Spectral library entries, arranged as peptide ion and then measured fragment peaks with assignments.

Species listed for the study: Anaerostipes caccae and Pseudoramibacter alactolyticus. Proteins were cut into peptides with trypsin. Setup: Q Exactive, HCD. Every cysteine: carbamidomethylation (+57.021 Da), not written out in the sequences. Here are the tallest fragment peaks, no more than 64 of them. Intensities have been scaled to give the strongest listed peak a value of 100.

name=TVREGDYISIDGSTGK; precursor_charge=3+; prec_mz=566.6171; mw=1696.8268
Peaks
120.081  18
129.103  29 y1-H2O
130.086  5 y1-NH3
136.076  16 imm(Y)
141.066  4 internal TG-H2O
143.118  4
147.113  7 y1
155.118  4
157.133  9
159.077  4 internal TG
171.076  5
173.129  27 a2
175.119  6
185.129  6
187.144  6
201.124  14 b2
204.135  8 y2
215.140  6
241.081  4
272.123  5
276.165  6
283.153  7
305.182  11 y3
307.116  9
343.125  4
357.226  5 b3
369.181  4
392.215  6 y4
397.197  11
449.238  19 y5
496.737  4
509.246  4
521.250  4
528.735  5
538.926  6
548.269  9
552.771  4
553.295  5
560.596  6
560.928  7
564.263  59 y6
584.776  6
604.301  4
610.794  5
611.285  4
614.280  4
639.317  11
658.316  70 b6
661.358  14
677.347  24 y7
688.827  5 b13-NH3^2
710.353  6
720.338  6
738.872  4
746.373  6 y8-H2O
750.342  4
764.380  69 y8
774.443  6
820.361  5
821.380  100 b7
906.464  9 a8
934.471  16 b8
1003.487  14 b9-H2O
1021.498  11 b9
//
ID confidence: 99%

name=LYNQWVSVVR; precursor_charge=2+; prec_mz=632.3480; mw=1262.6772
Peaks
88.040  5
101.071  11 imm(Q)
102.056  5
104.053  6
110.072  13
119.082  4
120.081  18
128.081  4
129.103  19
130.087  7
132.077  15
136.076  100 imm(Y)
147.113  11
159.092  4 imm(W)
175.119  32 y1
183.113  5
187.144  4
199.145  4 internal VV
199.181  26
200.140  5
209.056  5
211.144  4
215.140  7
226.083  8
227.175  12
230.113  9
243.110  20 internal NQ
245.114  5
249.160  73 a2
257.159  5 y2-NH3
266.125  4
274.187  9 y2
277.155  24 b2
278.114  11 internal YN
361.183  6
391.196  10 b3
406.172  4 internal YNQ
408.222  4
428.248  9 y7-H2O^2
429.190  4 internal NQW
460.228  4
460.288  46 y4
476.751  7
477.247  7
508.250  7
519.253  8 b4
530.206  5
559.357  65 y5
621.330  7
623.839  5 parent-NH3^2
745.312  5
745.437  83 y6
749.384  6
750.398  4
850.445  29
856.464  9 y7-NH3
873.348  4
873.495  37 y7
874.485  11
953.484  5
970.514  15 y8-NH3
987.539  84 y8
1150.586  9
1161.550  11
//
ID confidence: 99%

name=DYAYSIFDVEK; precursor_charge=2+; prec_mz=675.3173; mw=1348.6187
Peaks
101.071  3
102.055  6 imm(E)
104.053  4
110.072  10
120.081  11 imm(F)
129.102  20 y1-H2O
130.086  5 y1-NH3
133.062  3
136.076  42 imm(Y)
143.118  3
146.060  4
147.113  10 y1
159.113  7
173.129  12 internal SI-CO
175.120  5
187.108  11
191.081  5
199.108  4
201.124  11 internal SI
207.114  13 internal YA-CO
215.140  4
227.103  3
229.118  5 internal VE
233.093  4
235.107  7 internal YA
244.093  4
249.160  8
251.103  100 a2
258.145  6 y2-H2O
261.089  3 b2-H2O
275.171  3
276.156  5 y2
277.155  4
279.098  54 b2
282.181  4
304.130  4
346.178  3
350.134  23 b3
355.158  4
375.220  11 y3
376.189  4 internal IFD
382.128  3
417.210  4
463.216  9 internal SIFD
490.250  9 y4
501.268  17
502.265  3
560.315  4
614.351  3
626.357  4
637.317  17 y5
697.356  4
750.403  10 y6
786.474  4
837.435  33 y7
838.427  9
857.512  5
945.482  3
986.548  4
1000.501  22 y8
1071.533  15 y9
1072.523  7
1073.603  10
1361.011  3
//
ID confidence: 99%

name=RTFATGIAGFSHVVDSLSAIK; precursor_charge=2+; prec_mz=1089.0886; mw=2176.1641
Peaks
175.118  11
188.928  6
192.618  6
197.929  6
239.816  6
298.141  8
315.292  9
331.236  13 y3
348.060  8
418.266  31 y4
526.329  8
527.295  15
598.266  19
614.261  11
614.819  8 b12-H2O^2
618.379  50 y6
623.820  37 b12^2
673.354  49 b13^2
722.893  14 b14^2
723.386  18
729.374  10
733.413  20 y7
747.412  18 b7
780.404  46 b15^2
814.915  16 b16-H2O^2
823.918  32 b16^2
824.411  38
832.481  21 y8
858.416  10
871.452  35 b17-H2O^2
875.461  13 b9
880.962  11
914.977  55 b18-H2O^2
923.975  35 b18^2
950.489  100 b19-H2O^2
959.501  50 b19^2
994.558  15
1016.038  30 b20^2
1022.547  19 b10
1080.095  19 parent-H2O^2
1080.581  46 parent-NH3^2
1082.538  12
1109.578  20 b11
1159.529  11
1161.555  37
1175.540  31
1246.638  24 b12
1317.710  23 a13
1345.693  17 b13
1359.718  15 y13
1418.656  11
1430.761  16 y14
1444.771  21 b14
1559.796  70 b15
1560.764  25
1731.888  19
1759.882  13 b17
1960.467  13
2202.904  11
//
ID confidence: 99%